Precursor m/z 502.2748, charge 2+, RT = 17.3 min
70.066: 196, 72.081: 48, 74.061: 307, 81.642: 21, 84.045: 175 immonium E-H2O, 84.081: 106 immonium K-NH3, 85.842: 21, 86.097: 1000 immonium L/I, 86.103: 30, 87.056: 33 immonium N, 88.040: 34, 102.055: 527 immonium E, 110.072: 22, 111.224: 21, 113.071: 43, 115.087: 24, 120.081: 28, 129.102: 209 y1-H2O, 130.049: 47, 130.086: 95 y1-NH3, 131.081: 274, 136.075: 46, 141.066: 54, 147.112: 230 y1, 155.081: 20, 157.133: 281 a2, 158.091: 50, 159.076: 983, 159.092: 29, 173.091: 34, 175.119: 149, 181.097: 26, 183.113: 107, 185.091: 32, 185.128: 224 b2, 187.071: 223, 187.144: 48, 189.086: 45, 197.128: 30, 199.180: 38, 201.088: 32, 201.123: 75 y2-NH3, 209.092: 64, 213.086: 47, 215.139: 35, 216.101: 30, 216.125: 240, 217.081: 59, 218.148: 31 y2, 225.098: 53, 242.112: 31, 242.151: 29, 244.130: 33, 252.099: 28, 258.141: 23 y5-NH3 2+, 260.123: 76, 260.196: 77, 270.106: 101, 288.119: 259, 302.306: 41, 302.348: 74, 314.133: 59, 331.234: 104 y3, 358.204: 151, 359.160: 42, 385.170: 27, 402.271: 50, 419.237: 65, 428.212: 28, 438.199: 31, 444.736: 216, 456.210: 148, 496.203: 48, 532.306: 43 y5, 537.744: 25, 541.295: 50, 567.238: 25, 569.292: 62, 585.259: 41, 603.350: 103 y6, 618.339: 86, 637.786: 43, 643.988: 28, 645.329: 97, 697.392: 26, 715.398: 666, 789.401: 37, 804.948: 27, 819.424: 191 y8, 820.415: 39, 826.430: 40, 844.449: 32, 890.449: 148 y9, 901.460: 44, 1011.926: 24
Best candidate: IASEASNLAK
Estimated confidence: high, 99%
PTMs: none | Elemental formula: C42H74N12O16 | Calculated monoisotopic mass: 1002.5346 Da | Explained intensity: 35% | Protein: Histone H2B (QR46_4605, A0A132NMX1) | Organism: Giardia duodenalis | Neutral mass: 1002.535 Da | Order not shown by the fragments: S3-E4, S6-N7
Likely co-fragmented peptide: TGEPDTAALK (2+, m/z 501.76): b2 159.076, y2 260.196, b3 288.119, b4 385.170, y4 402.271, y7 715.398, y9 901.460

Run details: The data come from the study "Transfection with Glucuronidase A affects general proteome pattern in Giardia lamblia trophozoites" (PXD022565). The sample originates from Giardia duodenalis assemblage B. The sample: strain: WBC6; material: trophozoites; genotype: wild type (untransfected); medium: modified TYI-S-33. Cleavage enzyme: trypsin. The peptide ions were fragmented by HCD; the mass spectrometer was Q Exactive HF.